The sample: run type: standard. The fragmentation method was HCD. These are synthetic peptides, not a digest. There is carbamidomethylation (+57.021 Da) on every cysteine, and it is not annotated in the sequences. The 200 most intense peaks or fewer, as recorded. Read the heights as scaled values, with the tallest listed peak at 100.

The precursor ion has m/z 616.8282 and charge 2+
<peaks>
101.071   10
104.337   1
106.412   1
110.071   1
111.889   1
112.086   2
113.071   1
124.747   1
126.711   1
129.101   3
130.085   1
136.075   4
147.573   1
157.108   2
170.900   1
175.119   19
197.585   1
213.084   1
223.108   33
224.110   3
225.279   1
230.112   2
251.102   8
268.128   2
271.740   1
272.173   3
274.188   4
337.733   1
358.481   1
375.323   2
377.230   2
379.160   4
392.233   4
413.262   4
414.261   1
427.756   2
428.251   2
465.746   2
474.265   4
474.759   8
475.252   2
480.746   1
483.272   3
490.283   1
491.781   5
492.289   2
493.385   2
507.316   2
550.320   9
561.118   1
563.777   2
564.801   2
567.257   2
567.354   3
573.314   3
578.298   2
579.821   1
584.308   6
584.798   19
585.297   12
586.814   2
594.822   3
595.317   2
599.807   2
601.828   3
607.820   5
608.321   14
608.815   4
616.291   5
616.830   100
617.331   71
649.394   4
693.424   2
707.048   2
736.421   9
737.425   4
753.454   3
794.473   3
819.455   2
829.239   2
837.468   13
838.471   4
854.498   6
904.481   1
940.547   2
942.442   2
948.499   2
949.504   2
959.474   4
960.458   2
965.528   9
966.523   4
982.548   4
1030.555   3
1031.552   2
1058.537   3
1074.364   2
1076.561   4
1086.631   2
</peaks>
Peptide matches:
1. SYQTSVHRVR: 99%
Modifications: none
Chemical formula: C52H85N19O16
Monoisotopic mass: 1231.6422 Da
Error: -0.3 ppm
Matched intensity: 72%
Measured neutral mass: 1231.642 Da
Ion assignments:
101.071,immonium Q
110.071,immonium H
112.086,immonium R-NH3
136.075,immonium Y
157.108,y_1-H2O
175.119,y_1
223.108,a_2
224.110,a_2 iso1
230.112,int QT
251.102,b_2
274.188,y_2
377.230,y_6++
379.160,b_3
413.262,y_3-NH3
427.756,y_7++
483.272,y_8-NH3++
491.781,y_8++
550.320,y_4-NH3
564.801,y_9-NH3++
567.354,y_4
573.314,y_9++
607.820,precursor-H2O++
608.321,precursor-NH3++
616.830,precursor++
617.331,precursor++ iso1
649.394,y_5-NH3
736.421,y_6-NH3
737.425,y_6-NH3 iso1
753.454,y_6
837.468,y_7-NH3
838.471,y_7-NH3 iso1
854.498,y_7
942.442,b_8-NH3
959.474,b_8
965.528,y_8-NH3
966.523,y_8-NH3 iso1
982.548,y_8
1058.537,b_9